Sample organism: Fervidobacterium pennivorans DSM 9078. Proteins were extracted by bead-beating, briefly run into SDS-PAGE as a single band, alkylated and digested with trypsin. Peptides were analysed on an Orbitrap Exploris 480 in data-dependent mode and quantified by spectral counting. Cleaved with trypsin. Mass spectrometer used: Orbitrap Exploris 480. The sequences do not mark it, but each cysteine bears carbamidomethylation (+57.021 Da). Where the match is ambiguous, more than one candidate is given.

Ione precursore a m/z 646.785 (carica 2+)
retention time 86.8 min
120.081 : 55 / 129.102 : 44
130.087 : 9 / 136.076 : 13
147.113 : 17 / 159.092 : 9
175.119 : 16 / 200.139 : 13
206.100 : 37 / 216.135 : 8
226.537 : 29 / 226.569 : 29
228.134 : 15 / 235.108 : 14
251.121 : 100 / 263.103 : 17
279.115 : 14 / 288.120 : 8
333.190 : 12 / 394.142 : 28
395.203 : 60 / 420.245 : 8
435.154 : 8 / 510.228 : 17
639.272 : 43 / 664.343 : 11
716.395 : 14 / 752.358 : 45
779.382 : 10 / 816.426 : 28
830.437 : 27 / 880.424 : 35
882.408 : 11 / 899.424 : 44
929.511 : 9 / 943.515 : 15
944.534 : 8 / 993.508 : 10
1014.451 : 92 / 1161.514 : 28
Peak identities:
- y1, 175.119
- y3, 395.203
- y4, 510.228
- y5, 639.272
- y6, 752.358
- y7, 899.424
- y8, 1014.451
- y9, 1161.514
- b2, 279.115
- b3, 394.142
- a2, 251.121
- FD-28 internal, 235.108
- FD internal, 263.103
- immonium F, 120.081
- immonium Y, 136.076
Suggested sequence: MFDFLEDGYR
Confidence: firm, 99%
Modified residues: none | Formula: C59H81N13O18S | Monoisotopic mass: 1291.5543 Da | Explained intensity: 58% | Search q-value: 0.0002 | Neutral mass: 1291.555 Da | Order not fixed by the main ion series: G8-Y9
Likely interfering peptide: SKTTNLANLITDAM(+15.99)LWK, charge 3, m/z 646.01; its peaks: y1 147.113, b2 216.135, y2 333.190, y5 664.343, b7 716.395, b8 830.437, y7 880.424, b9 943.515, y8 993.508